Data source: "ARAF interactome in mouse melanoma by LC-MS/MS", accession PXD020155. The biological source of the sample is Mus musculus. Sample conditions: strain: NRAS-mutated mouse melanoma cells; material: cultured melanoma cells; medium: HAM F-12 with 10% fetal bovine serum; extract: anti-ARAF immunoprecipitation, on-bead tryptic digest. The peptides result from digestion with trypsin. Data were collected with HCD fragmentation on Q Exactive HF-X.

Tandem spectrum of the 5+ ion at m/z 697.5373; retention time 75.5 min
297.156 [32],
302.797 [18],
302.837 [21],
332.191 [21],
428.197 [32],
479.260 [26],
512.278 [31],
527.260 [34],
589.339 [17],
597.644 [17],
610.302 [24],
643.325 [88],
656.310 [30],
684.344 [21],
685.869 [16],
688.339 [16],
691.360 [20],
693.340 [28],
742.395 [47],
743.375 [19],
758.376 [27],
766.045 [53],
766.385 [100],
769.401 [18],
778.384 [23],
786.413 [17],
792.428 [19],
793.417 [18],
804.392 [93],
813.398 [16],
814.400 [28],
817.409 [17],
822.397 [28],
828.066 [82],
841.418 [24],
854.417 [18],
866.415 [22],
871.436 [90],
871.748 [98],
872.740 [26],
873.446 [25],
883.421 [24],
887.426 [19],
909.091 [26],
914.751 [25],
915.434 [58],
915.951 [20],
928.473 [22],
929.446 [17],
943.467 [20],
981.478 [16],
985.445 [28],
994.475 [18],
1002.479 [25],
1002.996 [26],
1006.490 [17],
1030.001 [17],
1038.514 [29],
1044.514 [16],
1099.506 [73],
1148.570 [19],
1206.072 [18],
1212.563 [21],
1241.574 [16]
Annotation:
ion	m/z
y20^3 iso1	766.385
b25^3	871.748
y21^3	804.392
b9	871.436
b7	643.325
y22^3	828.066
y9	1099.506
y20^3	766.045
b8	742.395
int PGAAMV	527.260
int PGAAM	428.197
int PGAA	297.156
b6	512.278
y18^2	1038.514
y8	985.445
y17^2	1002.996
y4	479.260
y24^3	914.751
b10	1002.479
y5	610.302
y10	1212.563
y3	332.191
y20^2	1148.570
b9-NH3	854.417
y21^2	1206.072
y17-NH3^2	994.475
y18-NH3^2	1030.001
y15^3	597.644
b24-NH3^2	1241.574
Interpretation: SKPGAAMVEMADGYAVDRAITHLNNNFMFGQK
Confidence: very strong, 99%
Theoretical neutral mass: 3482.6534 Da | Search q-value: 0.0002 | Protein: Heterogeneous nuclear ribonucleoprotein L (Hnrnpl, Q8R081) | Protein positions: 414-445 | Organism: Mus musculus | Observed mass: 3482.650 Da